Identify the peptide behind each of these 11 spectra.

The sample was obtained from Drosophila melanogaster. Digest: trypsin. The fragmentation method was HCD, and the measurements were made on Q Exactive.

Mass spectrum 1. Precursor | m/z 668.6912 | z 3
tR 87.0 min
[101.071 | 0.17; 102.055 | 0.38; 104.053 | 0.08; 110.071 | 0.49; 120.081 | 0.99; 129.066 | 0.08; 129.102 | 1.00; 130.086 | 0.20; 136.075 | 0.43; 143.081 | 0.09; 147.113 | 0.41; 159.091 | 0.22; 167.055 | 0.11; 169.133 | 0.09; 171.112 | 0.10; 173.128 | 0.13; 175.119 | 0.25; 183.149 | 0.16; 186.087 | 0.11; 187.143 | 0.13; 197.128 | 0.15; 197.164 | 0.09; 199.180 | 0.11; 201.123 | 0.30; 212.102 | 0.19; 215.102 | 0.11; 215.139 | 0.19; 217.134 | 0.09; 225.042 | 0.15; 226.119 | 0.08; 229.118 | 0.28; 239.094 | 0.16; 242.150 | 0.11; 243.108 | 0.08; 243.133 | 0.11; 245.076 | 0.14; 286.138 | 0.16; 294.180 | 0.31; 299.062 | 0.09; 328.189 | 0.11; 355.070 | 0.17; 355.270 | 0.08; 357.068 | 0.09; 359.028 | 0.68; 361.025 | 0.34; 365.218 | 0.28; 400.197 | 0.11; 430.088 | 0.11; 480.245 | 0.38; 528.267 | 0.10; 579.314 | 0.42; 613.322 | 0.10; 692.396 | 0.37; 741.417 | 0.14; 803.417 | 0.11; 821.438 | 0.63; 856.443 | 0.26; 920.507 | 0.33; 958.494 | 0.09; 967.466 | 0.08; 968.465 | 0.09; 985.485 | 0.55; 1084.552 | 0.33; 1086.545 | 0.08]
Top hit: KILQEEDEVVEIVDAFK
Estimated confidence: 0.99
Calculated mass: 2003.0463 Da
Precursor error: +2.7 ppm
Bonds covered: 12 of 16
What each peak is:
mz,ion
101.07,immonium Q
102.06,immonium E
120.08,immonium F
129.10,y1-H2O
130.09,y1-NH3
147.11,y1
169.13,b3-H2O++
201.12,internal EV-CO
215.10,internal VD
215.14,internal EI-CO
229.12,internal EV
242.15,internal LQ
243.13,internal EI
245.08,internal ED
286.14,internal VDA
294.18,y2
328.19,internal EVV
355.27,b3
365.22,y3
480.25,y4
579.31,y5
692.40,y6
741.42,b6
821.44,y7
856.44,b7
920.51,y8
967.47,b8-H2O
968.47,b8-NH3
985.49,b8
1084.55,b9

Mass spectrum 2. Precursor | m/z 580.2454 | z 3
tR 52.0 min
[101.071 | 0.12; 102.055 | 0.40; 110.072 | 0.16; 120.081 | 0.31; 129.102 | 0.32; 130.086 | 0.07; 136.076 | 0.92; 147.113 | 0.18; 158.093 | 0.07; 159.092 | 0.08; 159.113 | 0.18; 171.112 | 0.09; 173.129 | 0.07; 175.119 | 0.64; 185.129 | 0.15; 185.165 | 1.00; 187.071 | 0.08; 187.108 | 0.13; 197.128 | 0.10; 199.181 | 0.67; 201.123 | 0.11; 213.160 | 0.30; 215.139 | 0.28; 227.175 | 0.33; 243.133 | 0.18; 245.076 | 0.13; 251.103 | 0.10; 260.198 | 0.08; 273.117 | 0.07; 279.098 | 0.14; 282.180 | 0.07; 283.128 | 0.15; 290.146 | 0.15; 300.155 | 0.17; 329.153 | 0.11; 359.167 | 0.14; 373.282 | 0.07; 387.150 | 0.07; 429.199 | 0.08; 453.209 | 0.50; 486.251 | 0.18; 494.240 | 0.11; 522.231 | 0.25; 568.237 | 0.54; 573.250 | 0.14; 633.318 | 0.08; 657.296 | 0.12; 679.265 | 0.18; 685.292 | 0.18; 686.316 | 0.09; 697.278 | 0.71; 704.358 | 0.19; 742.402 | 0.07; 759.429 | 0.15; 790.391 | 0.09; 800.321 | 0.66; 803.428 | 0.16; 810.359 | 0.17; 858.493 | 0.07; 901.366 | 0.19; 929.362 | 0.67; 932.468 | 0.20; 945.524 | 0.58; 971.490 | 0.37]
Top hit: SRDYYDELEDYDR
Estimated confidence: 0.99
Calculated mass: 1737.7118 Da
Precursor error: +1.5 ppm
Bonds covered: 10 of 12
What each peak is:
mz,ion
102.06,immonium E
136.08,immonium Y
158.09,y1-NH3
175.12,y1
273.12,y2-NH3
290.15,y2
359.17,b3
453.21,y3
522.23,b4
568.24,y4
657.30,a5
679.27,y5-H2O
685.29,b5
697.28,y5
800.32,b6
810.36,y6
901.37,a7
929.36,b7

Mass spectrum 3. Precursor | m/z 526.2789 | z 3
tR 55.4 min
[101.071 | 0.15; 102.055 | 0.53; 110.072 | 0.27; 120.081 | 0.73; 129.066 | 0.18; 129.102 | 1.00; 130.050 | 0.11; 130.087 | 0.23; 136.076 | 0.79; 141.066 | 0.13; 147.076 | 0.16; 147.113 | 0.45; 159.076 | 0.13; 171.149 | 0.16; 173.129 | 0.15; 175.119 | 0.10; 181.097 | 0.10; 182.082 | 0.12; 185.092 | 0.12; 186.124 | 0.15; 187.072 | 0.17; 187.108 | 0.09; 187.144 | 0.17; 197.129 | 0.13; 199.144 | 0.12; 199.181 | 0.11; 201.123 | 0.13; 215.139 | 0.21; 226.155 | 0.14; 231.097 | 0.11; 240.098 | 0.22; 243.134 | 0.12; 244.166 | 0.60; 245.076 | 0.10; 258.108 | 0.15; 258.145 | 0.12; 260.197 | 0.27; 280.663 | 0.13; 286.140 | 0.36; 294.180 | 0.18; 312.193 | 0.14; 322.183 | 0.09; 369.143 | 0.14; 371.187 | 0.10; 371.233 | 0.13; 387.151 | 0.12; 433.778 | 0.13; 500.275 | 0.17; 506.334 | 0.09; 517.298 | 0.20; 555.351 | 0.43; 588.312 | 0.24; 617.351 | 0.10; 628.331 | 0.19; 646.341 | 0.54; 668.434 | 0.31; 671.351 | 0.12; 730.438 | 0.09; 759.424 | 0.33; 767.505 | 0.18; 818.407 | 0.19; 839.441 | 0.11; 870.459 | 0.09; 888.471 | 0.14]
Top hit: AGKPSFTEIEQELK
Estimated confidence: 0.99
Calculated mass: 1575.8144 Da
Precursor error: +0.3 ppm
Bonds covered: 8 of 13
What each peak is:
mz,ion
101.07,a2
102.06,immonium E
120.08,b3-H2O++
129.07,b2
129.10,y1-H2O
130.09,y1-NH3
147.11,y1
260.20,y2
369.14,internal EQE-H2O
371.23,y3-H2O
387.15,internal EQE
500.28,y4-NH3
517.30,y4
588.31,b6
628.33,y5-H2O
646.34,y5
671.35,b7-H2O
759.42,y6
818.41,b8
870.46,y7-H2O
888.47,y7

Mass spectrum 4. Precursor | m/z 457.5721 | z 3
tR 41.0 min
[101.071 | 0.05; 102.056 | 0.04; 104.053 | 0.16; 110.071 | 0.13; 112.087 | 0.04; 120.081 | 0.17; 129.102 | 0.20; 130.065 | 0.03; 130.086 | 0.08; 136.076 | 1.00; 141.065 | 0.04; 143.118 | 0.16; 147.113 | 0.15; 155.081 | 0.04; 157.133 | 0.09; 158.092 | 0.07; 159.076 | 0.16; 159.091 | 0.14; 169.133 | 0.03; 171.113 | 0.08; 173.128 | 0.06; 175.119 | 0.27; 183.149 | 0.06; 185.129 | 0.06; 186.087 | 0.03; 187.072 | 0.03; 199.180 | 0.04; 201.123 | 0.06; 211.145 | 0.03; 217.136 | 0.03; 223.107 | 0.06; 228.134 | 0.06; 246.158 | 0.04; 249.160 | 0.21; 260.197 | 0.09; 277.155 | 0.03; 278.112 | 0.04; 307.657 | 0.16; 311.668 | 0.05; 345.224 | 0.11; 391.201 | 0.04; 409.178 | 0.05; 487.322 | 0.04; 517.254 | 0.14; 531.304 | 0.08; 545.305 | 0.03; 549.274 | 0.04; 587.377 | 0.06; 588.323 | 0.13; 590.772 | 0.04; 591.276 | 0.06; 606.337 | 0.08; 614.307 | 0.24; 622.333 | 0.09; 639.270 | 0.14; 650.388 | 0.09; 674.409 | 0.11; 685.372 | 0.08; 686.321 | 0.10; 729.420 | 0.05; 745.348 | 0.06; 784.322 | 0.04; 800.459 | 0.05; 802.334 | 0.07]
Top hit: M[+15.9949]LRPGDPGWVAR
Estimated confidence: 0.98
Calculated mass: 1369.6925 Da
Precursor error: +1.4 ppm
Bonds covered: 6 of 11
What each peak is:
mz,ion
104.05,immonium M
112.09,immonium R-NH3
158.09,y1-NH3
159.09,immonium W
175.12,y1
246.16,y2
345.22,y3
531.30,y4
588.32,y5
622.33,b6-CH4SO
685.37,y6
686.32,b6

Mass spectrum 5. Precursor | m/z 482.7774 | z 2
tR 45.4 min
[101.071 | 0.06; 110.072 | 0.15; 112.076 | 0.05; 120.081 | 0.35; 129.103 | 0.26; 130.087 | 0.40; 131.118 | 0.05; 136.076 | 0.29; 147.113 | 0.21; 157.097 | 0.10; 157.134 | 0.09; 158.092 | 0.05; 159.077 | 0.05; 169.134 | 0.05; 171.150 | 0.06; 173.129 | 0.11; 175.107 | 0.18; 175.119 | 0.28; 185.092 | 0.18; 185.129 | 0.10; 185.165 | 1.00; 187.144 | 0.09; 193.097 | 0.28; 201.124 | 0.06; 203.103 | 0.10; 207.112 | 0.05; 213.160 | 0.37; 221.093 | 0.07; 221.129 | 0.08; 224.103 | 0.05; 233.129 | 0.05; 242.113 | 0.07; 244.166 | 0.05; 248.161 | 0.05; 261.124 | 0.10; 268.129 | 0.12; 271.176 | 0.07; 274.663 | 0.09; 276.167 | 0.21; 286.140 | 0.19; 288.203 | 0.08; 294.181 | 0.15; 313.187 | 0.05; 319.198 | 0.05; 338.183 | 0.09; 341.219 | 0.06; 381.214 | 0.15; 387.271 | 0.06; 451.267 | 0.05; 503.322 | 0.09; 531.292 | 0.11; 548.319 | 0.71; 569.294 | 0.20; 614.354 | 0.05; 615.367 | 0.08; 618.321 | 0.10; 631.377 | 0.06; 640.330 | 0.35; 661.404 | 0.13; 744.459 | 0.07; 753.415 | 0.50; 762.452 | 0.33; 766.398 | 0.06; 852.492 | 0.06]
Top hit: TTTLPYIR
Estimated confidence: 0.99
Calculated mass: 963.5389 Da
Precursor error: +1.4 ppm
Bonds covered: 6 of 7
What each peak is:
mz,ion
136.08,immonium Y
158.09,y1-NH3
175.11,a2
175.12,y1
185.09,b2-H2O
203.10,b2
271.18,y2-NH3
274.66,y4++
286.14,b3-H2O
288.20,y2
451.27,y3
531.29,y4-NH3
548.32,y4
661.40,y5
762.45,y6

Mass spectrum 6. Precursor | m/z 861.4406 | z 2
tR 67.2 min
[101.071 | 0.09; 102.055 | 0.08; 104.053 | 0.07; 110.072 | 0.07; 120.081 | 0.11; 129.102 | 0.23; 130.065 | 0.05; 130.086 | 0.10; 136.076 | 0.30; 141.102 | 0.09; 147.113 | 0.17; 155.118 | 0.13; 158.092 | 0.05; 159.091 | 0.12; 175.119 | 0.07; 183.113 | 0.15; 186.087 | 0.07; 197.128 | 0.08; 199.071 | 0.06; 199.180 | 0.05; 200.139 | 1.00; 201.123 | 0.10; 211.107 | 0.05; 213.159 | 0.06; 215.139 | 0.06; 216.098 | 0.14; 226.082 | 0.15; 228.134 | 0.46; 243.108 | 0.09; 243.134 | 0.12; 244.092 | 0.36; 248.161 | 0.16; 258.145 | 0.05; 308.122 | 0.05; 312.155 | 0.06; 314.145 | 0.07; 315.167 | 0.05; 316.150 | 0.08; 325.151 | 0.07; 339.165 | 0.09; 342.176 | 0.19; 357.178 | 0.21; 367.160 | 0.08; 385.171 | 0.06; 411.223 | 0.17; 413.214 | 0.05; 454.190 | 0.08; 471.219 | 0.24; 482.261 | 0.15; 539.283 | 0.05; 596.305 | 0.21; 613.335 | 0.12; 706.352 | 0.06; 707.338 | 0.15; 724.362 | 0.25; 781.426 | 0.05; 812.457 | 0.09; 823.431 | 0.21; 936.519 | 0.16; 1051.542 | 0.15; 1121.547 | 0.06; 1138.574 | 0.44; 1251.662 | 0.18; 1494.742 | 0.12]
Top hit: NINELSDLVQNAYTK
Estimated confidence: 0.99
Calculated mass: 1720.8632 Da
Precursor error: +2.0 ppm
Bonds covered: 13 of 14
What each peak is:
mz,ion
101.07,immonium Q
102.06,immonium E
129.10,y1-H2O
130.09,y1-NH3
136.08,immonium Y
147.11,y1
158.09,internal NA-CO
183.11,internal LS-H2O
186.09,internal NA
200.14,a2
201.12,internal LS
211.11,b2-NH3
213.16,internal LV
215.14,internal EL-CO
216.10,internal NE-CO
226.08,internal NE-H2O
228.13,b2
243.11,internal QN
243.13,internal EL
244.09,internal NE
248.16,y2
314.15,internal QNA
316.15,internal LSD
325.15,b3-NH3
339.17,internal INE-H2O
342.18,b3
357.18,internal INE
411.22,y3
413.21,internal VQNA
454.19,b4-NH3
471.22,b4
482.26,y4
596.31,y5
706.35,y6-H2O
707.34,y6-NH3
724.36,y6
823.43,y7
936.52,y8
1051.54,y9
1121.55,y10-NH3
1138.57,y10
1251.66,y11
1494.74,y13

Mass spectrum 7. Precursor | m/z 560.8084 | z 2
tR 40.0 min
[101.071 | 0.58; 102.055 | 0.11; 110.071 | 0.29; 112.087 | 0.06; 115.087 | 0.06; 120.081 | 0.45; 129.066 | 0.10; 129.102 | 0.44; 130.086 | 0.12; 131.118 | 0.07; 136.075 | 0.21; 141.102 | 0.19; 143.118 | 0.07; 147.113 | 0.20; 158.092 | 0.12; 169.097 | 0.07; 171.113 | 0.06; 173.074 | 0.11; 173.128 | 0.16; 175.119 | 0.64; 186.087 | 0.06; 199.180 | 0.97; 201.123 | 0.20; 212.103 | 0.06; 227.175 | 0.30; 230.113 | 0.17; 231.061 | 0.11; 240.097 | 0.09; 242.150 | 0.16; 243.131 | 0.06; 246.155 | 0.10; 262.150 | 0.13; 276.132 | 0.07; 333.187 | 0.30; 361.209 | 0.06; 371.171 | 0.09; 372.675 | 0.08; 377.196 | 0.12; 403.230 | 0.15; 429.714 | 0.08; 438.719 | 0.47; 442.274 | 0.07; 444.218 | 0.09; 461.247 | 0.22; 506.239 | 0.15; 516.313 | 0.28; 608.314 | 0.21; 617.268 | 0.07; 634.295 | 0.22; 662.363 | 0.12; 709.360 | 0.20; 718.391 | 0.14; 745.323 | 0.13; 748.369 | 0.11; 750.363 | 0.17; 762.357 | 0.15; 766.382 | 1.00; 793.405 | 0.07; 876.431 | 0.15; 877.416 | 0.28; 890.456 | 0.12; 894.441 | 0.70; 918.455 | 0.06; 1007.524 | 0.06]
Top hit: LLQGTFQASR
Estimated confidence: 0.99
Calculated mass: 1119.6037 Da
Precursor error: -1.3 ppm
Bonds covered: 9 of 9
What each peak is:
mz,ion
101.07,immonium Q
112.09,immonium R-NH3
120.08,immonium F
158.09,y1-NH3
175.12,y1
186.09,internal QG
199.18,a2
227.18,b2
242.15,internal LQ
262.15,y2
276.13,internal FQ
333.19,y3
438.72,y8-H2O++
444.22,y4-NH3
461.25,y4
608.31,y5
709.36,y6
748.37,y7-H2O
766.38,y7
876.43,y8-H2O
877.42,y8-NH3
894.44,y8
1007.52,y9

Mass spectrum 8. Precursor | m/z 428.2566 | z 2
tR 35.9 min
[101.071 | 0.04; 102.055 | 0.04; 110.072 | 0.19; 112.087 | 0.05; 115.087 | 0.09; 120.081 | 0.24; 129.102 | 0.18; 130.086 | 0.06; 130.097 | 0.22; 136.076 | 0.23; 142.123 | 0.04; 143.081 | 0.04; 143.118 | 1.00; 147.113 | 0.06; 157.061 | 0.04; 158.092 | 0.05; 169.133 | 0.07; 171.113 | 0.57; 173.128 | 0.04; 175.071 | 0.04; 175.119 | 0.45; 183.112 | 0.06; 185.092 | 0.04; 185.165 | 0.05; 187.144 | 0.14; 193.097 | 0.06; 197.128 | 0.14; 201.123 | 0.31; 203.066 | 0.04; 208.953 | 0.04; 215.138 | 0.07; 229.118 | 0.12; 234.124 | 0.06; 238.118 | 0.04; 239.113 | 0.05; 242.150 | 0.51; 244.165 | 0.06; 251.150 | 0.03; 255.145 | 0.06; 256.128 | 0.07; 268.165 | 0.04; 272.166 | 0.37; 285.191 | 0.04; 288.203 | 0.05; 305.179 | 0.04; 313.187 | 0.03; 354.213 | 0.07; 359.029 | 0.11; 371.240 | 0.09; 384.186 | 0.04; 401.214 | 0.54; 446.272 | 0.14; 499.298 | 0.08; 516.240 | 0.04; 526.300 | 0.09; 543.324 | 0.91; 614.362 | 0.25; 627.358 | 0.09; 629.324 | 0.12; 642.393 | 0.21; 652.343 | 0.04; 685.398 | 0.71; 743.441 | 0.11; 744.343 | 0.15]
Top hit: GIAAPSALR
Estimated confidence: 0.99
Calculated mass: 854.4974 Da
Precursor error: +1.5 ppm
Bonds covered: 6 of 8
What each peak is:
mz,ion
112.09,immonium R-NH3
115.09,internal AA-CO
143.08,internal AA
143.12,a2
158.09,y1-NH3
171.11,b2
175.12,y1
185.09,internal PS
238.12,internal APS-H2O
242.15,b3
256.13,internal APS
272.17,y5++
285.19,a4
288.20,y2
313.19,b4
446.27,y4
526.30,y5-NH3
543.32,y5
614.36,y6
685.40,y7

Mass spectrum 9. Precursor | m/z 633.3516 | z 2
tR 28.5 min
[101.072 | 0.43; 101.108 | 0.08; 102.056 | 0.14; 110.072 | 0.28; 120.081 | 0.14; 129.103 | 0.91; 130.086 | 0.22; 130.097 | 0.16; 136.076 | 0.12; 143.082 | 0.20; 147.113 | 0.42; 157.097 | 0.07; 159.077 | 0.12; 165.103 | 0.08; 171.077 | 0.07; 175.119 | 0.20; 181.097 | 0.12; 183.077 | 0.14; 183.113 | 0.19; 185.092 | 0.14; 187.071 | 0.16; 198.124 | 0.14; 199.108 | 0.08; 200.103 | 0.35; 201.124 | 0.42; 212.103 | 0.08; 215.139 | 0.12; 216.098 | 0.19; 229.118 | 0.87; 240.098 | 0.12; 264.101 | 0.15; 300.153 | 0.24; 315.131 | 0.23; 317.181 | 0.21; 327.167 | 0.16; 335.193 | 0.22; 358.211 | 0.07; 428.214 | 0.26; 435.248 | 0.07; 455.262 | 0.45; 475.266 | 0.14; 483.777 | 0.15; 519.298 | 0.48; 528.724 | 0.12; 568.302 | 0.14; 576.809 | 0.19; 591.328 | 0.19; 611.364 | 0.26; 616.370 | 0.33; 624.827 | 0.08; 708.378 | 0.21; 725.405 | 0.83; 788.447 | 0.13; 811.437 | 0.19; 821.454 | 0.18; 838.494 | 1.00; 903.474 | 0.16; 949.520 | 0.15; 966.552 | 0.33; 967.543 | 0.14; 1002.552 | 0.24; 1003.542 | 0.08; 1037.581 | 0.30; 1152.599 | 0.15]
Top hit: LDAQLNRPPNK
Estimated confidence: 0.99
Calculated mass: 1264.6888 Da
Precursor error: -0.1 ppm
Bonds covered: 9 of 10
What each peak is:
mz,ion
101.07,immonium Q
101.11,immonium K
129.10,y1-H2O
130.09,y1-NH3
147.11,y1
159.08,internal DA-CO
187.07,internal DA
200.10,internal AQ
201.12,a2
212.10,internal PN
229.12,b2
300.15,b3
315.13,internal DAQ
358.21,y3
428.21,b4
455.26,y4
475.27,y8-NH3++
483.78,y8++
519.30,y9++
568.30,y10-NH3++
576.81,y10++
611.36,y5
624.83,prec-NH3++
708.38,y6-NH3
725.41,y6
811.44,b7
821.45,y7-NH3
838.49,y7
949.52,y8-NH3
966.55,y8
1037.58,y9
1152.60,y10

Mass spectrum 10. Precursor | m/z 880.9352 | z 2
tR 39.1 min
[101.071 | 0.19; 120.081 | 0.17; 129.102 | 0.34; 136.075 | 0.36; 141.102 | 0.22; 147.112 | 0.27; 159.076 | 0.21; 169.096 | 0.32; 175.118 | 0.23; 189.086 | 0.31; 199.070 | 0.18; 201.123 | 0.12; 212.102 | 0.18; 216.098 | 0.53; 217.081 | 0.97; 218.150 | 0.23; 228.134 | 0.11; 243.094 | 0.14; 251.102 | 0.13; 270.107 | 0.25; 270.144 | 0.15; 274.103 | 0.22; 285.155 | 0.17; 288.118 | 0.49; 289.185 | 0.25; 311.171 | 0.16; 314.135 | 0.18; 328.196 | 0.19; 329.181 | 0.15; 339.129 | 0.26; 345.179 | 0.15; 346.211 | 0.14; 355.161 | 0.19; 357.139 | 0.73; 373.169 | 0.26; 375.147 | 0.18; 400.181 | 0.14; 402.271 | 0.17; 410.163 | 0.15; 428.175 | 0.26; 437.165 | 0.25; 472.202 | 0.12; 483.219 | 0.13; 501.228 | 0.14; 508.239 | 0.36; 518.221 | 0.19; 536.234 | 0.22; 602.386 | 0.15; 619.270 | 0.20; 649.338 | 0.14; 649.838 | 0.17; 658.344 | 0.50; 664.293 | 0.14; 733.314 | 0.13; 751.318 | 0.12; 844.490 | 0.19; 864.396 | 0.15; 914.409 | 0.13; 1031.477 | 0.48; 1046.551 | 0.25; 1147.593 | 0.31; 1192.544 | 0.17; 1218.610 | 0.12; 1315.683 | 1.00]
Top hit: SEASAPATSDNQSLLAAK
Estimated confidence: 0.99
Calculated mass: 1759.8588 Da
Precursor error: -1.7 ppm
Bonds covered: 12 of 17
What each peak is:
mz,ion
101.07,immonium Q
129.10,y1-H2O
141.10,internal AP-CO
147.11,y1
159.08,internal AS
169.10,internal AP
189.09,a2
199.07,b2-H2O
201.12,y2-NH3
216.10,internal QS
217.08,b2
218.15,y2
270.11,b3-H2O
270.14,internal PAT
288.12,b3
289.19,y3
311.17,internal QSL-H2O
329.18,internal QSL
357.14,b4-H2O
375.15,b4
402.27,y4
428.18,b5-H2O
472.20,internal PATSD
602.39,y6
649.34,y13-H2O++
649.84,y13-NH3++
658.34,y13++
844.49,y8
1046.55,y10
1147.59,y11
1315.68,y13

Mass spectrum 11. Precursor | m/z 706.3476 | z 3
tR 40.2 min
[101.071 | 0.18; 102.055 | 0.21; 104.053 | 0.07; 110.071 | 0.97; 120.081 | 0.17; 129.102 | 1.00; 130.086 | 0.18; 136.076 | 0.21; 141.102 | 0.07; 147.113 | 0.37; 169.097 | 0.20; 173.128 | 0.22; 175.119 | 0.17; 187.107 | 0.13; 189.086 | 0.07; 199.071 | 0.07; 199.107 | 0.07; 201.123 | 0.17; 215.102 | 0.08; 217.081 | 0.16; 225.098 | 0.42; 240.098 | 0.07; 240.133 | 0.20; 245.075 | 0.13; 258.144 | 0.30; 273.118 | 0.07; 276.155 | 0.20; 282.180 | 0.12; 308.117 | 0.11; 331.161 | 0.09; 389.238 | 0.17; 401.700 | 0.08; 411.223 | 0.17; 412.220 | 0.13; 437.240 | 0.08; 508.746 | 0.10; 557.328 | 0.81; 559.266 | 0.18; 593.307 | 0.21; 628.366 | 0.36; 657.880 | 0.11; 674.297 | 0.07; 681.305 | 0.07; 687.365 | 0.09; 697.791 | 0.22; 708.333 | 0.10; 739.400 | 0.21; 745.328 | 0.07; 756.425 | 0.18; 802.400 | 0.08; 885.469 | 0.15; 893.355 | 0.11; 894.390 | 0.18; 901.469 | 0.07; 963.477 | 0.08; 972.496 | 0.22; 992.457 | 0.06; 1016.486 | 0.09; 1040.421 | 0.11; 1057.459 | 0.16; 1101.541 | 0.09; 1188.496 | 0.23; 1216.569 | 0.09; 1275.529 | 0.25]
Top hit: KSDLDKDVDESEQAPALEK
Estimated confidence: 0.99
Calculated mass: 2116.0172 Da
Precursor error: +1.8 ppm
Bonds covered: 14 of 18
What each peak is:
mz,ion
101.07,immonium Q
102.06,immonium E
129.10,y1-H2O
130.09,y1-NH3
147.11,y1
199.11,b2-NH3
240.13,internal APA
258.14,y2-H2O
276.16,y2
282.18,internal PAL
331.16,b3
389.24,y3
401.70,b7++
411.22,internal PALE
508.75,b9++
557.33,y5
559.27,b5
628.37,y6
681.31,b12++
687.37,b6
739.40,y7-NH3
745.33,b13++
756.43,y7
802.40,b7
885.47,y8
901.47,b8
972.50,y9
1016.49,b9
1101.54,y10
1216.57,y11